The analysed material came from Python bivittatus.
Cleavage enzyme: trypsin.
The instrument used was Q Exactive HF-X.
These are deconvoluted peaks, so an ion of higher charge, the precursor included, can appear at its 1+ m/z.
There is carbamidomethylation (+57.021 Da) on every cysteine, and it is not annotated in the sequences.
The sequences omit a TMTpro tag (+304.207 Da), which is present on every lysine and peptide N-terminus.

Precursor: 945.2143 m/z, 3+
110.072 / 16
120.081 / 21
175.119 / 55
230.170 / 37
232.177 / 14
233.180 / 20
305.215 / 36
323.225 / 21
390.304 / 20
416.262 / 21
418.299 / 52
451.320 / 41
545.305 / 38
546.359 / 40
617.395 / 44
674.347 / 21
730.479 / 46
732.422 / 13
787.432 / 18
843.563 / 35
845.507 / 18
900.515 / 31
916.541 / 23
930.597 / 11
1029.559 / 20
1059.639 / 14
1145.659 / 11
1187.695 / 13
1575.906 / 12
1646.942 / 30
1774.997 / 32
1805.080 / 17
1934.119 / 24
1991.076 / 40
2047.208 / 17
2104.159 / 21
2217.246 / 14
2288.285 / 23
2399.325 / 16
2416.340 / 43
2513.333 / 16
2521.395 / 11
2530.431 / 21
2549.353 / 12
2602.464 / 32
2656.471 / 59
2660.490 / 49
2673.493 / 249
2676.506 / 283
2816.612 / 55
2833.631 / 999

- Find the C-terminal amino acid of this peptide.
  Arginine, written R.

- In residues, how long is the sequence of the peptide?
  19 residues in total.

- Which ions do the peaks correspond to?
  y1+ 175.12
tag ion 305.22
a1+ 390.30
b1+ 418.30
y4+ 545.31
b2+ 546.36
b3+ 617.40
y5+ 674.35
b4+ 730.48
y6+ 787.43
b5+ 843.56
y7+ 900.52
b6+ 930.60
y8+ 1029.56
b7+ 1059.64
b8+ 1187.70
y10+ 1575.91
y11+ 1646.94
y12+ 1775.00
b11+ 1805.08
b12+ 1934.12
y14+ 1991.08
b13+ 2047.21
y15+ 2104.16
y16+ 2217.25
y17+ 2288.29
y18+ 2416.34
precursor+ 2833.63

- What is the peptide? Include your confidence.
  {"LQALLSEQANKELLEQLER": 0.99}